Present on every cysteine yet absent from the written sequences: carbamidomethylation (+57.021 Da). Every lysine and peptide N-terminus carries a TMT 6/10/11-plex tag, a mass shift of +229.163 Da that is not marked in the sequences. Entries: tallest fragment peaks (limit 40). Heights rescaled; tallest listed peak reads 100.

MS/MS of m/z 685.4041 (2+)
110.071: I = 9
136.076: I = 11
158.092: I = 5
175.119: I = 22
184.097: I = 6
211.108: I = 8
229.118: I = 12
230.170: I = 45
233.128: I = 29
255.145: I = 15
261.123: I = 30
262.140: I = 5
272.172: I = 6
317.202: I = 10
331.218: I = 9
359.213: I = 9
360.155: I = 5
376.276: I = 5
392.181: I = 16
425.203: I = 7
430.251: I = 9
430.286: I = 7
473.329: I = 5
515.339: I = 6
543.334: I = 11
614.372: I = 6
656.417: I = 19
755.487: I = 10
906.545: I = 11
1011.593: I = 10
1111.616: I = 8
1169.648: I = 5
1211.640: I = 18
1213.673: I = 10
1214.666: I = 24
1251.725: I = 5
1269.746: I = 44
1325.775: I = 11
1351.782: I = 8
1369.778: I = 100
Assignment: EALLVANGTPR [firm, 99%]
Mods: only the fixed ones
Formula: C57[13C]4H105N16[15N]O18
Calculated monoisotopic mass: 1368.7928 Da
Precursor mass error: +0.6 ppm
Share of listed intensity explained: 30%
Backbone bonds with an ion: 7 of 10
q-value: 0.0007
Protein's organism: Homo sapiens
Precursor neutral mass: 1368.794 Da
Order taken from the database: A6-T9
Interpreted peaks:
175.12  y1
272.17  y2
1011.59  y10
359.21  b1
430.25  b2
543.33  b3
656.42  b4
755.49  b5
158.09  y1-NH3
255.15  y2-NH3
331.22  a1
515.34  a3
230.17  tag ion

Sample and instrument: Taxon: Homo sapiens. Conditions of this sample: material: esophageal biopsy; multiplexed: Barrett's esophagus, paired adjacent normal and non-Barrett's control biopsies. Digestion of the proteins employed trypsin. Instrument for these spectra: Q Exactive HF-X. The peak lists were processed by MaxQuant, which moves fragments of known charge to their 1+ m/z.